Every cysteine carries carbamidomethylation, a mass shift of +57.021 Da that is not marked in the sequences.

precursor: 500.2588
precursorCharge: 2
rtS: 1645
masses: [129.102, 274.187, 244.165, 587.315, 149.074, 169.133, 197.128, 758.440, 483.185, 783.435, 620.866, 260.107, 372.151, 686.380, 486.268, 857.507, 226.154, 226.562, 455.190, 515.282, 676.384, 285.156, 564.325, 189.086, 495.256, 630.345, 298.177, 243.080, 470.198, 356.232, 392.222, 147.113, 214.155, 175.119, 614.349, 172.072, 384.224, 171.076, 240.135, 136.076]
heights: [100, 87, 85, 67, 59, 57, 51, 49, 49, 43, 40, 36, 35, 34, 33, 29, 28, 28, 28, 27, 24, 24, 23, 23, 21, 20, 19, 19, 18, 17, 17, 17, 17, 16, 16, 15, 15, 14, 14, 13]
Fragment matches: y1 +R (175.119), y2 +V (274.187), y4 +PD (486.268), y5 +T (587.315), y6 +V (686.380), y7 +P (783.435), y7 2+ (392.222), y5-H2O 2+ (285.156), a2 (189.086), internal PVT (298.177)
Best match: TDPVTPDVR
Confidence: 0.99
Monoisotopic mass: 998.5033 Da
Precursor mass error: -0.2 ppm
Explained intensity: 27%
Cleavage: one end was not made by the enzyme
Order taken from the database: T1-D2, P6-D7

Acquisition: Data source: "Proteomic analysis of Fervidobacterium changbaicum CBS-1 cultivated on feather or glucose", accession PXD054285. Taxonomy: Fervidobacterium changbaicum. Comparative shotgun proteomics of the thermophilic bacterium Fervidobacterium changbaicum CBS-1 grown anaerobically on chicken feather or glucose as sole carbon source. Cellular proteome and exoproteome were analysed to find enzymes involved in feather keratin degradation. Recorded for this sample: strain: CBS-1; genome: CP026721. Protease for the digest: trypsin. Measured on Orbitrap Exploris 480.